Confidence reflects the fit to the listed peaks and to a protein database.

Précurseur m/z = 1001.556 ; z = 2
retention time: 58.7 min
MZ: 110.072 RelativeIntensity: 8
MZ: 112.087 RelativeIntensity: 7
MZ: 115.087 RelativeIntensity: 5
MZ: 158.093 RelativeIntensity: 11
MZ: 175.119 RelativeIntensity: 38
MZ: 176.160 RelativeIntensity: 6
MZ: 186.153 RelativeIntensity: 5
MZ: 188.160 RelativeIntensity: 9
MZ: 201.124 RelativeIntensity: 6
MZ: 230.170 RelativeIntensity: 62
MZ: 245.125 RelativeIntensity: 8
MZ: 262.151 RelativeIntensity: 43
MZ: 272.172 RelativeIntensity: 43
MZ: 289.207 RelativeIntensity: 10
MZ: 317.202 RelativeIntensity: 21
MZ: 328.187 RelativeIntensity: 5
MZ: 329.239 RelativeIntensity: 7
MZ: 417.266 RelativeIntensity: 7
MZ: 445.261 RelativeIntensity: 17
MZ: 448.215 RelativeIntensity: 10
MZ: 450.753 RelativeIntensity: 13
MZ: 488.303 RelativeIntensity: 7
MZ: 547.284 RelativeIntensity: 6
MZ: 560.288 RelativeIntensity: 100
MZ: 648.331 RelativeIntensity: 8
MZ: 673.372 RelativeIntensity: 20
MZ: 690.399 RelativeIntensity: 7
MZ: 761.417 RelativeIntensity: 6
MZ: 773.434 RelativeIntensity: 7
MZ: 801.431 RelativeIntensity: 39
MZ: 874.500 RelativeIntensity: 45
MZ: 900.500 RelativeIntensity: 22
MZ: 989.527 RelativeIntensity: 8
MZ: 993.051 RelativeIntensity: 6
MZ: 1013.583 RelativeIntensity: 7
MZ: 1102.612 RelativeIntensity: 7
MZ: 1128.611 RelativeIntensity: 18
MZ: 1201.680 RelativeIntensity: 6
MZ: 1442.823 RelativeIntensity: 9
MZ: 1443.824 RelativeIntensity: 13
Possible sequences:
  (tmt)-GSADLQEDVVLMRALR | 90%
Modified residues: a TMT 6/10/11-plex tag on the N-terminus
Elemental formula: C82[13C]4H149N24[15N]O27S
Calculated monoisotopic mass: 2001.0880 Da
Cleavages seen: 5 of 15
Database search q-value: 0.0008
Protein match: Dynein, axonemal, heavy chain 10 (Dnah10, D3YYQ8)
Protein positions: 2142-2157
Species: Mus musculus
Peaks accounted for:
MZ: 110.072 RelativeIntensity: 8 id: ?
MZ: 112.087 RelativeIntensity: 7 id: immonium R-NH3
MZ: 115.087 RelativeIntensity: 5 id: ?
MZ: 158.093 RelativeIntensity: 11 id: y1-NH3
MZ: 175.119 RelativeIntensity: 38 id: y1
MZ: 176.160 RelativeIntensity: 6 id: ?
MZ: 186.153 RelativeIntensity: 5 id: ?
MZ: 188.160 RelativeIntensity: 9 id: ?
MZ: 201.124 RelativeIntensity: 6 id: ?
MZ: 230.170 RelativeIntensity: 62 id: whole tag
MZ: 245.125 RelativeIntensity: 8 id: ?
MZ: 262.151 RelativeIntensity: 43 id: ?
MZ: 272.172 RelativeIntensity: 43 id: ?
MZ: 289.207 RelativeIntensity: 10 id: ?
MZ: 317.202 RelativeIntensity: 21 id: ?
MZ: 328.187 RelativeIntensity: 5 id: ?
MZ: 329.239 RelativeIntensity: 7 id: ?
MZ: 417.266 RelativeIntensity: 7 id: a3
MZ: 445.261 RelativeIntensity: 17 id: b3
MZ: 448.215 RelativeIntensity: 10 id: ?
MZ: 450.753 RelativeIntensity: 13 id: ?
MZ: 488.303 RelativeIntensity: 7 id: ?
MZ: 547.284 RelativeIntensity: 6 id: ?
MZ: 560.288 RelativeIntensity: 100 id: b4
MZ: 648.331 RelativeIntensity: 8 id: ?
MZ: 673.372 RelativeIntensity: 20 id: b5
MZ: 690.399 RelativeIntensity: 7 id: ?
MZ: 761.417 RelativeIntensity: 6 id: ?
MZ: 773.434 RelativeIntensity: 7 id: a6
MZ: 801.431 RelativeIntensity: 39 id: b6
MZ: 874.500 RelativeIntensity: 45 id: ?
MZ: 900.500 RelativeIntensity: 22 id: ?
MZ: 989.527 RelativeIntensity: 8 id: ?
MZ: 993.051 RelativeIntensity: 6 id: ?
MZ: 1013.583 RelativeIntensity: 7 id: ?
MZ: 1102.612 RelativeIntensity: 7 id: ?
MZ: 1128.611 RelativeIntensity: 18 id: ?
MZ: 1201.680 RelativeIntensity: 6 id: y10
MZ: 1442.823 RelativeIntensity: 9 id: y12
MZ: 1443.824 RelativeIntensity: 13 id: y12 isotope

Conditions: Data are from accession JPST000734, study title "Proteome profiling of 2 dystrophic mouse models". Sample species: Mus musculus. Digestion enzyme: trypsin. MS2 spectra: HCD, acquired on Q Exactive.